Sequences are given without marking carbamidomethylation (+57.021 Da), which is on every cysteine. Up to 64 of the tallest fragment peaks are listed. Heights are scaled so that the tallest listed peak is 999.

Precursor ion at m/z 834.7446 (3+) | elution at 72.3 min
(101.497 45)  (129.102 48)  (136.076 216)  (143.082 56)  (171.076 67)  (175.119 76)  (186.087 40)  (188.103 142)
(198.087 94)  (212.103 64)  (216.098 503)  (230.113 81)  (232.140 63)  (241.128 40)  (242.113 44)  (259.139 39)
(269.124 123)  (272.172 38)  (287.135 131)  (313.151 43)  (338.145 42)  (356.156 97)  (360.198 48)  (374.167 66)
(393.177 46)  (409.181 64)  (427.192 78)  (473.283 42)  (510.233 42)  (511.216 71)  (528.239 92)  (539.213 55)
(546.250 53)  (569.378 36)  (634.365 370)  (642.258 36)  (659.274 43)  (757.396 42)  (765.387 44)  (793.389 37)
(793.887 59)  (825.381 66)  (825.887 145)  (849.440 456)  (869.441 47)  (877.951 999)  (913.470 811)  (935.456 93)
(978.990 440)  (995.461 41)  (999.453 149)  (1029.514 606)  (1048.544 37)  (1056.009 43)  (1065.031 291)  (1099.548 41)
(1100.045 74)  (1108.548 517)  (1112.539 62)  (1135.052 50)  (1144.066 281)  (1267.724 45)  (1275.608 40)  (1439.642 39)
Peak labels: 877.951 is y17++; 913.470 is y18++; 1029.514 is y20++; 1108.548 is y22++; 216.098 is b2; 849.440 is y16++; 978.990 is y19++; 634.365 is y12++; 1065.031 is y21++; 1144.066 is y23++; 188.103 is a2; 287.135 is b3; 269.124 is b3-H2O; 356.156 is b4-H2O; 198.087 is b2-H2O; 528.239 is b6-H2O; 230.113 is internal-ASA; 427.192 is b5-H2O; 175.119 is y1; 1100.045 is y22-NH3++; 374.167 is b4; 212.103 is internal-ASA-H2O; 546.250 is b6; 1135.052 is y23-H2O++; 869.441 is y17-NH3++; 1267.724 is y12; 242.113 is internal-GPS; 313.151 is internal-AGPS; 659.274 is b7-H2O; 757.396 is y14++; 1099.548 is y22-H2O++; 186.087 is internal-GQ; 259.139 is a3; 272.172 is y2
Best candidate: NTASATMAGPSMDGSNLIVGQARPR, 99%
Chemical formula: C101H172N34O36S2 | Theoretical neutral mass: 2501.2115 Da | Backbone bonds with an ion: 12 of 24 | Organism: Marchantia polymorpha

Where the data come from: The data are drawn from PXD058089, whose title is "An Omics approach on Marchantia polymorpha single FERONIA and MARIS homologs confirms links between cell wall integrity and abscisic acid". This one is from Marchantia polymorpha. Sample details: run type: fraction series; material: thallus with rhizoids; pooled conditions: Tak-1, Tak-2, Mpfer-1, Mpmri-1; extract: strong cation exchange fractionation; fraction: SCX fraction 8. Cleavage enzyme: trypsin. Fragmentation by HCD; spectra measured on Q Exactive Plus.